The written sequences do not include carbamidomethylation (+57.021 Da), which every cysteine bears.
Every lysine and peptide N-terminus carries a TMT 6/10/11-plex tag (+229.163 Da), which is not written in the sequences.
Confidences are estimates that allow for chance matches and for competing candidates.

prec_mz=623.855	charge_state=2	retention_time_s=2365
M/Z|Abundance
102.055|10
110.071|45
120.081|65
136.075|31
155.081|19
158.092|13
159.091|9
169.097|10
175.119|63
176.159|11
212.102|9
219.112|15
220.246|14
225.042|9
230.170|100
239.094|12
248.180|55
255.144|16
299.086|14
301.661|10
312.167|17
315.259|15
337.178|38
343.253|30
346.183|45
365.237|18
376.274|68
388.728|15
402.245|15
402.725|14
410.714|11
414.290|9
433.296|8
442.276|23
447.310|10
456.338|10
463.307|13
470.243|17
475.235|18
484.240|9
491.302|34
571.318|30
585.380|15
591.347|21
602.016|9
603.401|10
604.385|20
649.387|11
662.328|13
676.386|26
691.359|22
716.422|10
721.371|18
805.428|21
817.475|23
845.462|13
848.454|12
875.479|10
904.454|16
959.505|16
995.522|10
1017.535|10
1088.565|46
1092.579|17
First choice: LLEMENIR
Probability correct: 0.99
Molecular formula: C51[13C]4H96N13[15N]O16S; Intensity explained: 25%; Cleavages seen: 7 of 7; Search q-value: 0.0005; Species: Oceanidesulfovibrio marinus; Observed mass: 1245.695 Da
Fragment assignments:
  102.055 immonium E
  158.092 y1-NH3
  175.119 y1
  230.170 tag ion
  315.259 a1
  343.253 b1
  402.245 y3
  456.338 b2
  585.380 b3
  662.328 y5
  716.422 b4
  845.462 b5
  904.454 y7
  959.505 b6

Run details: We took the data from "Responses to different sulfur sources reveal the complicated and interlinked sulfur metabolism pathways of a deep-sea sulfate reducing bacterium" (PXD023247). This sample is of Oceanidesulfovibrio marinus origin. Sample details: run type: fraction series; strain: CS1; material: cells. Cleaved with trypsin. For these measurements the instrument was Q Exactive Plus and fragmentation was done by HCD.